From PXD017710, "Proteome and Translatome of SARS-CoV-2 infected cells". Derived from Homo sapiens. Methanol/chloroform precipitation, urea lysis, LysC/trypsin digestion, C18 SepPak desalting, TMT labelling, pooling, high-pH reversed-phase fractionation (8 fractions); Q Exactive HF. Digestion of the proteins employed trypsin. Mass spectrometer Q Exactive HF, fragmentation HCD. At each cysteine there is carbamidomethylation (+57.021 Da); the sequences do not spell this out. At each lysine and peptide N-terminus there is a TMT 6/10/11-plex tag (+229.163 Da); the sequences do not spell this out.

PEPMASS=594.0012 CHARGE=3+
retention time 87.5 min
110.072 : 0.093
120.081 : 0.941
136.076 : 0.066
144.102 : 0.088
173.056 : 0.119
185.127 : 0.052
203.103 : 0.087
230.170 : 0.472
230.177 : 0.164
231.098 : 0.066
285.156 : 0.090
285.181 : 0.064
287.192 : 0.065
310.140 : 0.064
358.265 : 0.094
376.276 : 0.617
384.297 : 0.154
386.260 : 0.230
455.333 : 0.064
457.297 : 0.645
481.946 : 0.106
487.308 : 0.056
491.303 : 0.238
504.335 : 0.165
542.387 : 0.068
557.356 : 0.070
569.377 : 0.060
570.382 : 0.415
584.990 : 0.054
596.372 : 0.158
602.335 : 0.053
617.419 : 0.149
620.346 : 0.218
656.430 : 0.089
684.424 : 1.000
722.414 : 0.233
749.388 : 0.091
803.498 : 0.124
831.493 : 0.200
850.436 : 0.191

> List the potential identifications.
GVAINFVTEEDK, very strong

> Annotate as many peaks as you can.
684.424 = b5, 120.081 = imm F, 457.297 = b3, 376.276 = y1, 230.170 = cleaved tag, 570.382 = b4, 491.303 = y2, 386.260 = b2, 620.346 = y3, 831.493 = b6, 850.436 = y5, 803.498 = a6, 358.265 = a2, 749.388 = y4, 656.430 = a5, 203.103 = TE-CO internal, 542.387 = a4, 231.098 = TE internal, 287.192 = b1, 602.335 = y3-H2O, 185.127 = AI internal